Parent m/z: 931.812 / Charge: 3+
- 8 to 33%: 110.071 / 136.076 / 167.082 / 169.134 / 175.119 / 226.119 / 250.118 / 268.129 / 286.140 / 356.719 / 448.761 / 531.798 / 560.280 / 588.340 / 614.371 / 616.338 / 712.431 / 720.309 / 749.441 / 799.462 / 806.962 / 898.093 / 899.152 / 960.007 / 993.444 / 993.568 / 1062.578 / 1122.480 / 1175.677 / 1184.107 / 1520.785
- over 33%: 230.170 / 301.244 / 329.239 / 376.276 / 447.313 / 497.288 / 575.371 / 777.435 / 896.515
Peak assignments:
376.276	y1 +K[TMT6plex]
447.313	y2 +A
575.371	y3 +Q
712.431	y4 +H
356.719	y4^2+
799.462	y5 +S
896.515	y6 +P
448.761	y6^2+
993.568	y7 +P
497.288	y7^2+
329.239	b1 +[TMT6plex]-V
614.371	b4 +PST
777.435	b5 +Y
531.798	y8-98^2+
1175.677	y9-98
588.340	y9-98^2+
960.007	y16-98^2+
1184.107	y20-98^2+
301.244	a1
749.441	a5
899.152	parent-98^3+
268.129	int PST-18
286.140	int PST
110.071	imm(H)
136.076	imm(Y)
230.170	cleaved tag
Ranked matches: {"[TMT6plex]-VPSTYPSTLSEELS[Phospho]PPSHQAK[TMT6plex]": "99%"}
Modified residues: a TMT 6/10/11-plex tag on the N-terminus, phosphorylation on S14 and a TMT 6/10/11-plex tag on K21; Monoisotopic mass: 2792.4039 Da; Intensity explained: 83%; Backbone bonds with an ion: 10 of 20; Taxon: Rattus norvegicus; Measured neutral mass: 2792.414 Da; Residues the ladder does not order: P2-T4, P6-S14

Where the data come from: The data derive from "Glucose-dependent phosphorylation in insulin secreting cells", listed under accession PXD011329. Origin (species): Rattus norvegicus. Recorded for this sample: strain: INS-1E; material: cell lysate; medium: Krebs-Ringer bicarbonate HEPES buffer; extract: TiO2 phosphopeptide-enriched; multiplexed conditions: high glucose 16.7 mM and low glucose 2.5 mM at 5, 30 and 60 min. For digestion, trypsin was used. Run on LTQ Orbitrap Elite.